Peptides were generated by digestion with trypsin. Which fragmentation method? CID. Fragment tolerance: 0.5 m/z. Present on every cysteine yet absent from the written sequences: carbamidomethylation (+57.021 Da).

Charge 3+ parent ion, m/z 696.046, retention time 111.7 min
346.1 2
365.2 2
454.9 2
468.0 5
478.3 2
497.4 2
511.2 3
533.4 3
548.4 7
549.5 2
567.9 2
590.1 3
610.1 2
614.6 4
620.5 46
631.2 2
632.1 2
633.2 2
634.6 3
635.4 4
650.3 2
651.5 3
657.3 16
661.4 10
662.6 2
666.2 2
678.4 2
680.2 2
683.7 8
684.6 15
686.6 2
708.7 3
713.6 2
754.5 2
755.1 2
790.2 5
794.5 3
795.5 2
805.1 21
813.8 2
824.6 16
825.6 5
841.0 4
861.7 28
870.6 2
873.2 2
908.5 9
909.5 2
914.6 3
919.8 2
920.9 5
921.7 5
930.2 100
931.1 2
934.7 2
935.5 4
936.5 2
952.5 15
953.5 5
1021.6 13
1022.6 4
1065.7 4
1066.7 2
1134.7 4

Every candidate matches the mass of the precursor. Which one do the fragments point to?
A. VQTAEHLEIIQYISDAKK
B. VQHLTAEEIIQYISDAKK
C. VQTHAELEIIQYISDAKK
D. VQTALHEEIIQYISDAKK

Answer: B
b and y ion matches: 20 for A, 25 for B, 20 for C and 20 for D.

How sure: 0.99
Matched peaks:
548.4 → y(5)+
661.4 → y(6)+
824.6 → y(7)+
952.5 → y(8)+
1065.7 → y(9)+
533.4 → y(9)++
590.1 → y(10)++
754.5 → y(13)++
805.1 → y(14)++
861.7 → y(15)++
930.2 → y(16)++
620.5 → y(16)+++
365.2 → b(3)+
908.5 → b(8)+
1021.6 → b(9)+
1134.7 → b(10)+
567.9 → b(10)++
713.6 → b(12)++
935.5 → y(8)-NH3+
657.3 → y(17)-H2O+++
549.5 → y(5)+ isotope
662.6 → y(6)+ isotope
825.6 → y(7)+ isotope
909.5 → b(8)+ isotope
936.5 → y(8)-NH3+ isotope
953.5 → y(8)+ isotope
1022.6 → b(9)+ isotope
1066.7 → y(9)+ isotope